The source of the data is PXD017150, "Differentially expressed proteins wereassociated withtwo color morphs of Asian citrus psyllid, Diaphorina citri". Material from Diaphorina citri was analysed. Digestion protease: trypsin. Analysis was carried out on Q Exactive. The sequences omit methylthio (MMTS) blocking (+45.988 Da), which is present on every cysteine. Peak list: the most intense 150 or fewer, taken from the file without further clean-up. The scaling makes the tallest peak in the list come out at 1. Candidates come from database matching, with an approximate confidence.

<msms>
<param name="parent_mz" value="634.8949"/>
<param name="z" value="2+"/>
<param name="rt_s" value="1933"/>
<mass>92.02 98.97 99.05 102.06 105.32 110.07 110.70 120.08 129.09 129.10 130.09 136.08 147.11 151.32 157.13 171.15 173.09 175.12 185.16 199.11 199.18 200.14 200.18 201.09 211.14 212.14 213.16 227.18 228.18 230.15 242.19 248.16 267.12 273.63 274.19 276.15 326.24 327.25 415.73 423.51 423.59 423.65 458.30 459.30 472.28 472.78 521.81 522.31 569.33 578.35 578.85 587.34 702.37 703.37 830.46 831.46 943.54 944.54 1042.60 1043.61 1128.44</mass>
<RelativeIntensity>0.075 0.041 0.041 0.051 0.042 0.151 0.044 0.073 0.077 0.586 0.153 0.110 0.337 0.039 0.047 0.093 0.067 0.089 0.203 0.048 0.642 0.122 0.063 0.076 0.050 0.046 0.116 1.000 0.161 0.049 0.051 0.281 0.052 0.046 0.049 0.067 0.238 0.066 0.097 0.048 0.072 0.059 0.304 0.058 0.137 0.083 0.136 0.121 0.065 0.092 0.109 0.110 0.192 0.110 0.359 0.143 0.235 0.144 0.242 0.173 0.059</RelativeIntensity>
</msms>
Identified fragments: 147.11 is y(1) +K | 248.16 is y(2) +T | 458.30 is y(4) +PL | 587.34 is y(5) +E | 702.37 is y(6) +D | 830.46 is y(7) +K | 415.73 is y(7)^2+ | 943.54 is y(8) +I | 472.28 is y(8)^2+ | 521.81 is y(9)^2+ +V | 578.35 is y(10)^2+ +L | 227.18 is b(2) +IL | 326.24 is b(3) +V | 129.10 is y(1)-H2O | 130.09 is y(1)-NH3 | 230.15 is y(2)-H2O | 569.33 is y(5)-H2O | 199.18 is a(2) | 185.16 is internal LV-CO | 211.14 is internal PL | 213.16 is internal LV | 242.19 is internal IK | 102.06 is Imm-E | 200.18 is a(2) iso1 | 228.18 is b(2) iso1 | 327.25 is b(3) iso1 | 459.30 is y(4) iso1 | 472.78 is y(8)^2+ iso1 | 522.31 is y(9)^2+ iso1 | 703.37 is y(6) iso1 | 831.46 is y(7) iso1 | 944.54 is y(8) iso1
Putative peptide: ILVIKDEPLTK
Posterior probability: 99%
Mods: none | Calculated monoisotopic mass: 1267.7751 Da | Share of listed intensity explained: 74% | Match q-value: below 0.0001 | Measured neutral mass: 1267.775 Da | Order taken from the database: P8-L9